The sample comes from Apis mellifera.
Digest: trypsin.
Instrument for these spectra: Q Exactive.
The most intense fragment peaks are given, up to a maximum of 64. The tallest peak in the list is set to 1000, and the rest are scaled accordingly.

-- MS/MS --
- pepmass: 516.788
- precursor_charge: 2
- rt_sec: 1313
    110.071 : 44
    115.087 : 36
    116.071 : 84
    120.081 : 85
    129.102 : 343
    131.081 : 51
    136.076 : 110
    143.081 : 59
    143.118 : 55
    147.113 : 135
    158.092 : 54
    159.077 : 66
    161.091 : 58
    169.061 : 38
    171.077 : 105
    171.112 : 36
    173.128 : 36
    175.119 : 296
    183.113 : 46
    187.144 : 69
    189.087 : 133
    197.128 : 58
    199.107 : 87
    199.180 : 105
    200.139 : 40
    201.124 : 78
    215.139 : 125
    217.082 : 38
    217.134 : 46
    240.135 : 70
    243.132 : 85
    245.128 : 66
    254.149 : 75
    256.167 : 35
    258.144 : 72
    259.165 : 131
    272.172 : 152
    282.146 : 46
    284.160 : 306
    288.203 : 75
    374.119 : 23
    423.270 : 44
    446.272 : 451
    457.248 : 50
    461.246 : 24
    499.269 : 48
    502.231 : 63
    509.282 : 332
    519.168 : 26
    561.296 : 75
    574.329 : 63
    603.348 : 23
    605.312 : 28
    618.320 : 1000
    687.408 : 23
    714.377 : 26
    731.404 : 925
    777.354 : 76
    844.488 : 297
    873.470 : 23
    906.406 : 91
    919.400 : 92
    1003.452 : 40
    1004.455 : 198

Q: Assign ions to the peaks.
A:
y1 +R: 175.119
y4 +SIA: 446.272
y5 +D: 561.296
y6 +G: 618.320
y7 +I: 731.404
y8 +I: 844.488
b2 +ST: 189.087
y1-NH3: 158.092
y7-NH3: 714.377
b2-H2O: 171.077
b3-H2O: 284.160
a2: 161.091
internal IG-CO: 143.118
internal IG: 171.112
internal SI-CO: 173.128
internal SI-H2O: 183.113
internal TI-CO: 187.144
internal TI-H2O: 197.128
internal SI: 201.124
internal TI: 215.139

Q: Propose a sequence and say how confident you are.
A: STIIGDSIAR
Assignment confidence: 98%

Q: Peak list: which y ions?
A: y1, y4, y5, y6, y7 and y8.